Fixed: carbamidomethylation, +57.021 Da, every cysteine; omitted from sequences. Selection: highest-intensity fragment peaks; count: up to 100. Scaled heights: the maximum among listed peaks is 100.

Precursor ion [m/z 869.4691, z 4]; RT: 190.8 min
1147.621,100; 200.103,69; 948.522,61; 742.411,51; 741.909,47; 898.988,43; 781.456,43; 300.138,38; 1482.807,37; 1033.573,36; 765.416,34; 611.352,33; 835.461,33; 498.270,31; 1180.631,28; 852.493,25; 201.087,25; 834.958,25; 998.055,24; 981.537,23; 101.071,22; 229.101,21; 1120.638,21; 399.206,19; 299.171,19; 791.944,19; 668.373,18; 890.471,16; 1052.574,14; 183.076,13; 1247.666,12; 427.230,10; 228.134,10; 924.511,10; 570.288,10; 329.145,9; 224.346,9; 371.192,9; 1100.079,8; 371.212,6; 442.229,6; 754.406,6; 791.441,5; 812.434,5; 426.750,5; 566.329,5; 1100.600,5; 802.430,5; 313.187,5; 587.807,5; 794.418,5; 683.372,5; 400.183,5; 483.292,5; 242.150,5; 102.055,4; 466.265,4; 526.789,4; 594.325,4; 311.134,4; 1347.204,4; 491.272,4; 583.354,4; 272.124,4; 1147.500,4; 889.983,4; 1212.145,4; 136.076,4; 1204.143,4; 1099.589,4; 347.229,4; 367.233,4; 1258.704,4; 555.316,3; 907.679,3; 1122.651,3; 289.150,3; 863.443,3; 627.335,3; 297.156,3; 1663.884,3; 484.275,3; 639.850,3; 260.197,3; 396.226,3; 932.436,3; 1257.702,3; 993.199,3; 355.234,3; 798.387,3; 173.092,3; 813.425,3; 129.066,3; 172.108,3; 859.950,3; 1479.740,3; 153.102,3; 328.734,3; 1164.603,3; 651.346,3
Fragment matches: 260.197 y2, 347.229 y3, 924.511 y8, 1120.638 y10, 1257.702 y11, 1482.807 y14, 741.909 y14²⁺, 791.441 y15²⁺, 834.958 y16²⁺, 898.988 y17²⁺, 948.522 y18²⁺, 998.055 y19²⁺, 1033.573 y20²⁺, 1147.621 y22²⁺, 765.416 y22³⁺, 1347.204 y26²⁺, 200.103 b2, 299.171 b3, 427.230 b4, 498.270 b5, 611.352 b6, 668.373 b7, 781.456 b8, 852.493 b9, 981.537 b10, 1052.574 b11, 1180.631 b12, 889.983 y17-H2O²⁺, 890.471 y17-NH3²⁺, 183.076 b2-NH3, 594.325 b6-NH3, 651.346 b7-NH3, 835.461 b9-NH3, 172.108 a2, 583.354 a6, 129.066 int GA, 173.092 int AE-CO, 201.087 int AE, 228.134 int QV, 229.101 int PM, 242.150 int ALG, 272.124 int AEA, 297.156 int AQP, 300.138 int PMA, 311.134 int EAQ-H2O, 313.187 int QAL, 329.145 int EAQ, 355.234 int ALGL, 371.192 int GLAE, 399.206 int PMAV, 400.183 int AEAQ, 101.071 imm(Q), 102.055 imm(E), 136.076 imm(Y), 742.411 y14²⁺ M+1, 791.944 y15²⁺ M+1, 1258.704 y11 M+1
Top candidate: AQVQALGLAEAQPMAVVQSVPGAHPVPVYAFSIK as its M+1 isotope (prob. 85%) / anything else (prob. 15%)
Chemical formula: C159H253N41O44S
Explained intensity: 85%
Protein match: Protein PML (PML, P29590)
Protein's organism: Homo sapiens
Precursor neutral mass: 3473.847 Da (M+1 peak)
Order not shown by the fragments: A1-Q2, P13-M14, P21-A23, P25-V26, P27-F31, I33-K34

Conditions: The sample was sourced from Homo sapiens. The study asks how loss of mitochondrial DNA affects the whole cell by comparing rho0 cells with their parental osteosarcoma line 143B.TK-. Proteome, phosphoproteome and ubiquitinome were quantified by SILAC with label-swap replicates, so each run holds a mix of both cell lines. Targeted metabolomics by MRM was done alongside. Conditions of this sample: material: cells; strain: 143B.TK- and its rho0 derivative (mixed); method: SILAC labelling, Q Exactive; silac mix: rho0 cells versus parental 143B.TK- cells. Protease for the digest: trypsin. These are HCD spectra.